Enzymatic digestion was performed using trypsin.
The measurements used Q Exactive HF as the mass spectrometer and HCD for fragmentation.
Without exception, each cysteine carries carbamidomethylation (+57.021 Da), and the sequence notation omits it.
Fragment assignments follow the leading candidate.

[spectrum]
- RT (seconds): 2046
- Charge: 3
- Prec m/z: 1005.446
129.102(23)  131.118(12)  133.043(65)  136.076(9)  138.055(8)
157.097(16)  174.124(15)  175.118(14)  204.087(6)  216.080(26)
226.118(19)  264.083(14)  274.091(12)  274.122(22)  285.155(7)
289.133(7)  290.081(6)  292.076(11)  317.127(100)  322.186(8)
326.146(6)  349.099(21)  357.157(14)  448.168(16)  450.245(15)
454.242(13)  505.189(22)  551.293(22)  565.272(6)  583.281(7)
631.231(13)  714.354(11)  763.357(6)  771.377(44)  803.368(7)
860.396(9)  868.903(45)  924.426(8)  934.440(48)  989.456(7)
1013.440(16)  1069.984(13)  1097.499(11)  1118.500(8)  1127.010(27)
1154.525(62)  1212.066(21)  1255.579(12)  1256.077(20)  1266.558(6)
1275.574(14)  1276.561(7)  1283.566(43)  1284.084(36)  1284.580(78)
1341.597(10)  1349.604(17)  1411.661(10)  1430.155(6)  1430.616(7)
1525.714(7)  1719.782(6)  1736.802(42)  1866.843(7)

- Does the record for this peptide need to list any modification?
  Yes, carbamylation on the N-terminus.

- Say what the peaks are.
  y1 = 175.12, y2 = 322.19, y4 = 450.25, y5 = 551.29, y6 = 714.35, y7 = 771.38, y8 = 934.44, y9 = 1097.50, y10 = 1154.53, y11 = 1283.57, y12 = 1411.66, y13 = 1525.71, y13^2 = 763.36, y15 = 1736.80, y15^2 = 868.90, y17^2 = 1013.44, y18^2 = 1069.98, y19^2 = 1127.01, y21^2 = 1212.07, y22^2 = 1255.58, y23^2 = 1284.08, y24^2 = 1349.60, b1 = 157.10, b2 = 317.13, b3 = 448.17, b4 = 505.19, b9 = 989.46, y15-NH3 = 1719.78, y15-NH3^2 = 860.40, y16-H2O^2 = 924.43, y19-NH3^2 = 1118.50, y23-NH3^2 = 1275.57, b6-H2O = 631.23, a1 = 129.10, a2 = 289.13, int CM-CO = 264.08, int LC = 274.12, int GLN = 285.16, int CE = 290.08, int CM = 292.08, int PNN = 326.15, int CMG = 349.10, int PNNK = 454.24, int PNNKE = 583.28, imm. C(cam) = 133.04, imm. Y = 136.08, y22^2 iso1 = 1256.08, y23^2 iso1 = 1284.58

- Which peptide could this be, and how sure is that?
  (carb)-LCMGSGLNLCEPNNKEGYYGYTGAFR (confidence 0.90)